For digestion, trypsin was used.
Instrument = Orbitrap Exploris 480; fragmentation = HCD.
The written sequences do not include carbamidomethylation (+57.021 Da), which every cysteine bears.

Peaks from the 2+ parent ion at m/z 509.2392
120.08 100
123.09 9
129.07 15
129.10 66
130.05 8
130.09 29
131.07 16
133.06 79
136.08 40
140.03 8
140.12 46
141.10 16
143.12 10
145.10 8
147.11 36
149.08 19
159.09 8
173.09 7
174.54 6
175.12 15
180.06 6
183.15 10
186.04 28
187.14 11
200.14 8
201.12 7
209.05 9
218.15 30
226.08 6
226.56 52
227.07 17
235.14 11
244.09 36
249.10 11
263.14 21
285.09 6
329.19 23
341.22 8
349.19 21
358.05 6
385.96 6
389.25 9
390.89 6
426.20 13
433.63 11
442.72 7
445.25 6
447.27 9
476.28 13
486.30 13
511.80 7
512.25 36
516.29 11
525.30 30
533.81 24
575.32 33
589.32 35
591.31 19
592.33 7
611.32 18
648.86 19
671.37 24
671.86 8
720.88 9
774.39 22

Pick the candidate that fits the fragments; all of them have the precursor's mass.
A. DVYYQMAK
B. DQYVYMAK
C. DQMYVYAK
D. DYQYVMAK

B = DQYVYMAK. Matching b and y ions: 3 for A, 7 for B, 4 for C and 4 for D.

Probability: 99%
Labelled peaks: 129.10 y1-18, 130.09 y1-17, 136.08 immonium Y, 147.11 y1, 200.14 y2-18, 201.12 y2-17, 218.15 y2, 226.08 b2-18, 227.07 b2-17, 244.09 b2, 349.19 y3, 426.20 int YVY, 512.25 y4, 611.32 y5, 774.39 y6